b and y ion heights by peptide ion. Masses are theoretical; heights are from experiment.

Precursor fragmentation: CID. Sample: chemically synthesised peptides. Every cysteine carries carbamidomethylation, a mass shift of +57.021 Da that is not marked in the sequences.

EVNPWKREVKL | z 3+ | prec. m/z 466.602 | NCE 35
132.10	1	y_1
180.14	2	y_3++
229.12	4	b_2
260.20	1	y_2
322.71	5	y_5++
343.16	2	b_3
359.27	10	y_3
386.76	6	y_6++
440.21	2	b_4
455.75	6	b_7++
479.80	2	y_7++
488.31	2	y_4
520.27	9	b_8++
528.32	63	y_8++
569.80	5	b_9++
585.34	82	y_9++
626.29	2	b_5
633.85	100	b_10++
634.88	22	y_10++
754.39	1	b_6
772.50	1	y_6
910.49	1	b_7

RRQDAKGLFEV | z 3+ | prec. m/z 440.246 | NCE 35
157.11	1	b_2++
221.14	1	b_3++
247.13	1	y_2
278.65	25	b_4++
313.21	1	b_2
314.17	1	b_5++
378.22	3	b_6++
382.22	16	y_7++
394.20	2	y_3
439.73	1	y_8++
441.27	1	b_3
463.27	18	b_8++
507.28	1	y_4
536.80	40	b_9++
556.30	4	b_4
564.30	1	y_5
581.81	1	y_10++
601.33	100	b_10++
627.33	1	b_5
692.40	1	y_6
755.43	1	b_6
763.43	6	y_7
812.45	1	b_7
878.46	1	y_8
925.53	1	b_8
1006.52	1	y_9

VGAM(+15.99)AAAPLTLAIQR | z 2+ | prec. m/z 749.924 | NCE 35
228.13	1	b_3
303.18	3	y_2
375.17	3	b_4
416.26	4	y_3
446.21	5	b_5
456.29	1	y_8++
487.30	7	y_4
491.81	1	y_9++
517.24	12	b_6
527.32	1	y_10++
588.28	28	b_7
600.38	4	y_5
636.36	4	y_12++
671.88	3	y_13++
685.33	1	b_8
700.39	1	y_14++
701.43	5	y_6
798.42	3	b_9
814.51	1	y_7
899.47	1	b_10
911.57	100	y_8
982.60	44	y_9
1012.55	3	b_11
1053.64	22	y_10
1083.59	3	b_12
1124.68	11	y_11
1196.67	2	b_13
1271.71	1	y_12
1324.73	1	b_14
1342.75	1	y_13
1399.77	1	y_14

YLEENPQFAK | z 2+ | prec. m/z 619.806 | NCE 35
218.15	4	y_2
277.15	29	b_2
295.67	1	y_5++
352.69	1	y_6++
365.22	12	y_3
406.20	10	b_3
417.21	1	y_7++
481.73	3	y_8++
493.28	2	y_4
535.24	13	b_4
538.27	5	y_9++
590.33	44	y_5
649.28	16	b_5
704.37	27	y_6
746.34	2	b_6
833.42	33	y_7
874.39	7	b_7
962.46	100	y_8
1021.46	6	b_8
1075.54	5	y_9
1092.50	5	b_9

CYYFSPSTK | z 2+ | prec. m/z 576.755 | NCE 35
248.16	1	y_2
260.14	1	y_5++
324.10	28	b_2
335.19	1	y_3
415.21	1	y_7++
432.25	18	y_4
487.16	38	b_3
496.74	2	y_8++
519.28	30	y_5
634.23	8	b_4
666.35	57	y_6
721.27	5	b_5
818.32	1	b_6
829.41	100	y_7
905.35	1	b_7
992.47	2	y_8
1006.40	2	b_8

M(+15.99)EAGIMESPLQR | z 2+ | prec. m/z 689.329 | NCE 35
277.09	9	b_2
303.18	2	y_2
348.12	13	b_3
365.20	1	y_6++
405.14	7	b_4
416.26	2	y_3
487.26	1	y_8++
513.31	30	y_4
518.23	27	b_5
551.29	3	y_10++
600.35	53	y_5
615.81	1	y_11++
649.27	19	b_6
729.39	41	y_6
778.31	24	b_7
860.43	100	y_7
865.34	15	b_8
962.40	1	b_9
973.51	11	y_8
1030.54	37	y_9
1075.48	2	b_10
1101.57	21	y_10
1203.54	6	b_11
1230.61	1	y_11

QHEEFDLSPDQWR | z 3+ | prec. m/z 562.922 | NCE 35
175.12	1	y_1
181.10	1	y_2++
245.13	1	y_3++
262.61	1	b_4++
266.12	1	b_2
302.65	1	y_4++
336.14	1	b_5++
361.20	4	y_2
393.66	3	b_6++
395.17	40	b_3
489.26	5	y_3
508.74	1	y_8++
524.21	1	b_4
542.24	2	b_9++
582.28	1	y_9++
599.75	1	b_10++
604.28	8	y_4
646.80	1	y_10++
663.78	2	b_11++
671.28	1	b_5
701.34	100	y_5
711.32	1	y_11++
756.82	4	b_12++
779.85	1	y_12++
786.31	8	b_6
788.37	18	y_6
899.39	15	b_7
901.45	2	y_7
986.42	30	b_8
1016.48	1	y_8
1083.47	1	b_9
1163.55	1	y_9
1198.50	1	b_10
1326.56	1	b_11

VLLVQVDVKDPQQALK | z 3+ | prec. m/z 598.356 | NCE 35
213.16	7	b_2
230.15	1	y_4++
260.20	1	y_2
294.18	1	y_5++
326.24	3	b_3
331.23	1	y_3
342.71	1	y_6++
400.22	1	y_7++
425.31	2	b_4
459.29	1	y_4
464.27	1	y_8++
497.82	1	b_9++
513.80	5	y_9++
553.37	1	b_5
555.33	4	b_10++
571.31	4	y_10++
587.35	1	y_5
620.85	5	y_11++
652.44	1	b_6
667.89	1	b_12++
684.88	9	y_12++
734.41	23	y_13++
767.44	2	b_14++
767.47	2	b_7
790.95	100	y_14++
799.43	1	y_7
823.98	1	b_15++
847.50	6	y_15++
866.53	1	b_8
927.53	1	y_8
994.63	1	b_9
1026.59	1	y_9
1109.66	1	b_10
1141.62	1	y_10
1206.71	1	b_11
1240.69	1	y_11
1368.75	1	y_12

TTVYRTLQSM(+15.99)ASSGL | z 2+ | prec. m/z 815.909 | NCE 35
276.16	7	y_3
302.17	1	b_3
363.19	10	y_4
418.24	1	b_7++
434.22	30	y_5
465.23	4	b_4
482.27	2	b_8++
581.26	32	y_6
599.30	7	b_10++
621.34	36	b_5
634.82	21	b_11++
665.33	17	y_12++
668.29	80	y_7
678.33	37	b_12++
714.86	26	y_13++
721.85	46	b_13++
722.38	46	b_6
750.36	64	b_14++
765.39	4	y_14++
796.35	35	y_8
835.47	61	b_7
909.43	12	y_9
963.53	100	b_8
1010.48	27	y_10
1050.56	27	b_9
1166.58	11	y_11
1197.59	73	b_10
1268.63	60	b_11
1329.65	7	y_12
1355.66	21	b_12
1428.72	1	y_13
1442.69	1	b_13
1499.72	1	b_14